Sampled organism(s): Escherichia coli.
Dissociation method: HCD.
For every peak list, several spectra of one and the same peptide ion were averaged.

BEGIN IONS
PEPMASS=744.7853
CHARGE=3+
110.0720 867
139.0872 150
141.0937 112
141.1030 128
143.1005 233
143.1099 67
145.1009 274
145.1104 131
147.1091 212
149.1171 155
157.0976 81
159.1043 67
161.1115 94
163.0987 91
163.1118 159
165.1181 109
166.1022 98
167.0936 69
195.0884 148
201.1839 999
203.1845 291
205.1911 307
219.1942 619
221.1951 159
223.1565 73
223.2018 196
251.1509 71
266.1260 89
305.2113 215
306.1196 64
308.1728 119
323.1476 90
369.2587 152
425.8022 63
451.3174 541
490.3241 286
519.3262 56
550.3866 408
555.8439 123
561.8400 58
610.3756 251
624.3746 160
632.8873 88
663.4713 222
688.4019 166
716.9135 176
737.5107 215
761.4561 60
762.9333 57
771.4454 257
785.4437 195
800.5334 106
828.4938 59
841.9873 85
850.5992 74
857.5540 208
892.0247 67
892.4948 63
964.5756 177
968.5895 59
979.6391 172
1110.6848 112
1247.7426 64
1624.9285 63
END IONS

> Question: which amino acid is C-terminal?
Lysine [K].

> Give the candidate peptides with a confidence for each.
[iTRAQ8plex]-K[iTRAQ8plex]LEMHQGHLVK[iTRAQ8plex] [99%]

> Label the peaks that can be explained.
110.0720: immonium H, 305.2113: whole tag, 308.1728: int(GHL), 323.1476: int(HQG), 369.2587: b1^2, 425.8022: b2^2, 451.3174: y1, 490.3241: b3^2, 550.3866: y2, 555.8439: b4^2, 561.8400: y7^2, 624.3746: b5^2, 663.4713: y3, 688.4019: b6^2, 716.9135: b7^2, 737.5107: b1, 785.4437: b8^2, 800.5334: y4, 841.9873: b9^2, 850.5992: b2, 857.5540: y5, 968.5895: y6-17, 979.6391: b3, 1110.6848: b4, 1247.7426: b5

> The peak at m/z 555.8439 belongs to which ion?
That peak, m/z 555.8439, is b4^2: the first 4 residues (KLEM), charge 2+.

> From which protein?
ATP-dependent protease subunit HslV (hslV, P0A7B8), residues 64 to 74.

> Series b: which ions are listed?
b1, b2, b3, b4, b5, b6, b7, b8 and b9.